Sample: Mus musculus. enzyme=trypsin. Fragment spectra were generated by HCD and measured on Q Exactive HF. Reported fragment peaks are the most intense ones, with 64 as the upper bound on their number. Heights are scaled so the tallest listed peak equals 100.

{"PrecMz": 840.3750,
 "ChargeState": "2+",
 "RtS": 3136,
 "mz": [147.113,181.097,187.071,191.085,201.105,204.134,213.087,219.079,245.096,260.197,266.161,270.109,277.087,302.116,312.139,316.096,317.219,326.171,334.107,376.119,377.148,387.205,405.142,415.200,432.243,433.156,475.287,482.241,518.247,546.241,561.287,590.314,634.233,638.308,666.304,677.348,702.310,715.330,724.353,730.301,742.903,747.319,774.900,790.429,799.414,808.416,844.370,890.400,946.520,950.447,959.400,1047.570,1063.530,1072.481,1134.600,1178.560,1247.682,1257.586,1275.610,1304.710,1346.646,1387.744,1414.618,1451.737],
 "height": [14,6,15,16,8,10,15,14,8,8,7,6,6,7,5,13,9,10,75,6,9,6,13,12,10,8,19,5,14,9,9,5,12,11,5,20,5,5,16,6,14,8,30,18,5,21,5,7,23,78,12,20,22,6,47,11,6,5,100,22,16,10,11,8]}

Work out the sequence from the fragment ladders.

Precursor neutral mass is 1678.735 Da (m/z 840.3750, charge state 2+).

From the C-terminus, the y series, with water plus one proton (19.018) as its origin:
y1 147.113: +128.095 = K
y2 204.134: +57.021 = G
y3 317.219: +113.085 = L/I
y4 432.243: +115.024 = D
y5 561.287: +129.044 = E
y6 724.353: +163.066 = Y
y8 950.447: +226.094 = maybe E + P; order not shown
y9 1063.530: +113.083 = L/I
y10 1178.560: +115.030 = D
y11 1275.610: +97.050 = P
y12 1346.646: +71.036 = A
Difference between MH+ and the last y ion: 333.10 = maybe M(+15.99) + W; order not shown

b-ion ladder, read starting at the N-terminus, from a single proton (1.007):
b? 187.071: +186.064 = maybe W, or A + D, or E + G; order not shown
b? 334.107: +147.036 = M(+15.99)
b? 405.142: +71.035 = A
b? 730.301: +325.159 = a gap, not read here

Reading, N- to C-terminus: <186.064>M(+15.99)APDL<226.094>YEDLGK (unresolved stretches are given as masses). L = Leu or Ile.

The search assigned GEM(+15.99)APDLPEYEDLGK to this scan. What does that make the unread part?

186.064 = GE (calculated 186.064)
226.094 = PE (calculated 226.095)
Calculated mass 1678.740 Da; observed 1678.735 Da.

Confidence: 0.99
Annotation:
147.113: y1
187.071: b2
191.085: internal M(+15.99)A-CO
204.134: y2
213.087: internal PD
219.079: internal M(+15.99)A
270.109: b3-CH4SO
277.087: internal EM(+15.99)
316.096: b3-H2O
317.219: y3
326.171: internal PDL
334.107: b3
377.148: a4
405.142: b4
432.243: y4
561.287: y5
634.233: internal PEYED
638.308: y11++
702.310: a7
715.330: internal PDLPEY
724.353: y6
730.301: b7
747.319: internal PEYEDL
950.447: y8
1063.530: y9
1178.560: y10
1275.610: y11
1346.646: y12
Likely co-fragmented peptide: MPM(+15.99)GLSTGVISDSQIK, charge 2, m/z 840.42; its peaks: y2 260.197, b4 433.156, y4 475.287, b5 546.241, y5 590.314, y6 677.348, y7 790.429, y9 946.520, y10 1047.570, y11 1134.600, y12 1247.682, y13 1304.710, y14 1451.737